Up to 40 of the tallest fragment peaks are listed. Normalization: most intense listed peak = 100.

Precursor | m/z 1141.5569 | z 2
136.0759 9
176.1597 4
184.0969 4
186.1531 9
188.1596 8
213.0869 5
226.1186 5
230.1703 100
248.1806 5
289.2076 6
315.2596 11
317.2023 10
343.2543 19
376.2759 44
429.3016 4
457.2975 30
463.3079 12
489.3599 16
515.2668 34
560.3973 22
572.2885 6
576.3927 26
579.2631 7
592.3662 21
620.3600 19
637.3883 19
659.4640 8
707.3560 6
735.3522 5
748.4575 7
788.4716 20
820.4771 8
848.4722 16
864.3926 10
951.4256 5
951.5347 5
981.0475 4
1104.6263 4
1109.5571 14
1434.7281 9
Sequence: (+229.16)-SM(+15.99)DGYESYGEC(+57.02)VVALK(+229.16)
Confidence: highly likely, 90%
Modifications: a TMT 6/10/11-plex tag on the N-terminus, oxidation on M2, carbamidomethylation on C11 and a TMT 6/10/11-plex tag on K16
Calculated monoisotopic mass: 2281.1012 Da
Precursor mass error: -0.9 ppm
Matched intensity: 52%
Cleavages seen: 7 of 15
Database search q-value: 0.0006
Measured neutral mass: 2281.099 Da
Labelled peaks:
m/z 136.0759: immonium Y
m/z 230.1703: cleaved tag
m/z 289.2076: a1+
m/z 317.2023: b1+
m/z 376.2759: y1+
m/z 489.3599: y2+
m/z 515.2668: b3-CH4SO+
m/z 560.3973: y3+
m/z 572.2885: b4-CH4SO+
m/z 579.2631: b3+
m/z 659.4640: y4+
m/z 735.3522: b5-CH4SO+
m/z 864.3926: b6-CH4SO+
m/z 951.4256: b7-CH4SO+
m/z 1104.6263: y8+
m/z 1109.5571: parent-CH4SO++

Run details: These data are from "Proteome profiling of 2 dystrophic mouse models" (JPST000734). Organism: Mus musculus. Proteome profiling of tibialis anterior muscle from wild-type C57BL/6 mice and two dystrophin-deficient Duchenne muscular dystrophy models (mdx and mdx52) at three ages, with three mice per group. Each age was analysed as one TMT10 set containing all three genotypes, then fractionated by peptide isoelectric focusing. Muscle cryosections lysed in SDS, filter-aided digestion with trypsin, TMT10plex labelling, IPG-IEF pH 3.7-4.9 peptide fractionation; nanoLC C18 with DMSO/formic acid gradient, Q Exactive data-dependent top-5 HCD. For digestion, trypsin was used. Mass spectrometer Q Exactive, fragmentation HCD.